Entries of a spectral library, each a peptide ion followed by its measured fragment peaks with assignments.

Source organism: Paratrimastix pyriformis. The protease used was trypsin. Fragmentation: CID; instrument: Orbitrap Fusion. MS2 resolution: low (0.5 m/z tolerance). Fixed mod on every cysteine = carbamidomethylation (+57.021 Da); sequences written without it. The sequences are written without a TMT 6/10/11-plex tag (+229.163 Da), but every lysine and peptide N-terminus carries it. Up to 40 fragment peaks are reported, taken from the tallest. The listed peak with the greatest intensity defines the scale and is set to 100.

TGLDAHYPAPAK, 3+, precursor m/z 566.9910
169.13[1]
209.26[1]
272.79[16] y3²⁺
308.34[1]
332.18[1]
356.76[11] y5²⁺
372.20[5]
376.42[4] y1
398.78[7]
399.51[1]
412.79[79] b6²⁺
438.34[12] y6²⁺ or y10³⁺
438.97[1]
447.36[3] y2
480.34[11]
485.29[2]
493.32[1]
494.29[100] b7²⁺
495.62[3]
540.21[1]
542.46[33] y8²⁺
544.32[31] y3
545.43[5] y3 13C
560.90[1]
578.34[15] b9²⁺
615.33[5] y4
616.36[26] b4
617.57[1]
687.37[12] b5
688.54[1] b5 13C
711.38[2]
712.55[95] y5
772.42[1]
824.62[14] b6
875.56[5] y6
987.70[17] b7
Estimated confidence: confident

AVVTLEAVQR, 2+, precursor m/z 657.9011
230.28[36]
273.27[17] a1
301.34[29]
343.38[33]
376.36[17]
400.32[44] b2
422.08[15]
442.32[100]
473.23[68] y4
474.27[43]
480.21[23]
499.29[27] b3
500.36[20]
589.23[17]
600.40[17] b4
605.97[35]
636.40[33]
640.48[28]
649.46[73]
714.67[27]
717.23[18]
816.31[21] y7
817.39[28]
842.47[39] b6
843.52[51]
913.54[21] b7
914.53[35]
915.44[25] y8
916.64[46]
939.19[19]
1013.58[27]
1014.60[17]
1015.65[48]
1086.68[19]
1091.75[23]
1141.75[16]
1156.94[15]
1157.83[48]
1158.74[43]
1161.79[19]
Estimated confidence: confident